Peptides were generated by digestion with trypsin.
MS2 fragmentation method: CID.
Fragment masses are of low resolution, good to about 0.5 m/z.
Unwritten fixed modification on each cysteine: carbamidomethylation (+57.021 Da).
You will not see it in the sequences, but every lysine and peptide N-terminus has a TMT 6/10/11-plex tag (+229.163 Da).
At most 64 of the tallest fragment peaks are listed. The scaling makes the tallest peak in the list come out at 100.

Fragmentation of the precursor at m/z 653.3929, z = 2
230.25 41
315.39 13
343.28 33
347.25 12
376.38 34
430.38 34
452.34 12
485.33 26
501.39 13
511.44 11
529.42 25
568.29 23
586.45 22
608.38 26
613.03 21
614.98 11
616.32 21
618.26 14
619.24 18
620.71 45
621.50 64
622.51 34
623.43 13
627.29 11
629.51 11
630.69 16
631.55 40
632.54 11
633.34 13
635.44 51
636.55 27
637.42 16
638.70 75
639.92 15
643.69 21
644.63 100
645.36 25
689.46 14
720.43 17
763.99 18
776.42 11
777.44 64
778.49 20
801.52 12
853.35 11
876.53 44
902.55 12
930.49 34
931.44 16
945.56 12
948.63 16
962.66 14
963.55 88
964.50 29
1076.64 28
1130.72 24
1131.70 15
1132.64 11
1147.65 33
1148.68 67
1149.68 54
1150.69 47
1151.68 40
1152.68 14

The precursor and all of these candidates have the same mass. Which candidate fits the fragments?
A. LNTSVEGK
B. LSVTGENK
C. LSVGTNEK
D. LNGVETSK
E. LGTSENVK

Answer: C, LSVGTNEK.

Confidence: 0.99
Explained peaks: 376.38 [y1], 720.43 [y4], 777.44 [y5], 876.53 [y6], 963.55 [y7], 343.28 [b1], 430.38 [b2], 529.42 [b3], 586.45 [b4], 801.52 [b6], 930.49 [b7], 945.56 [y7-H2O], 511.44 [b3-H2O], 315.39 [a1], 501.39 [a3], 902.55 [a7], 644.63 [precursor-H2O^2], 778.49 [y5 iso1], 931.44 [b7 iso1], 964.50 [y7 iso1]